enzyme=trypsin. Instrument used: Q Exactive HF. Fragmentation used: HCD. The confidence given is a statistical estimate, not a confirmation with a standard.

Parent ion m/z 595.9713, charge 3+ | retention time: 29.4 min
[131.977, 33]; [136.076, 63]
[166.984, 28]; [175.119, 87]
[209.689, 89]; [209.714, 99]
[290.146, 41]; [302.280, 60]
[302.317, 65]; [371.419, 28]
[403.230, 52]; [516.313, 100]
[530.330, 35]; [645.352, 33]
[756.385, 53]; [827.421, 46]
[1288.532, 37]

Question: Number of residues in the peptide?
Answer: Its length is 15 residues.

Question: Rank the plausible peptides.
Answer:
1. IDRELEAADQEIIDR: almost certain

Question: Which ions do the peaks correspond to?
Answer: 175.12 is y1; 290.15 is y2; 403.23 is y3; 516.31 is y4; 645.35 is y5; 756.39 is b6; 827.42 is b7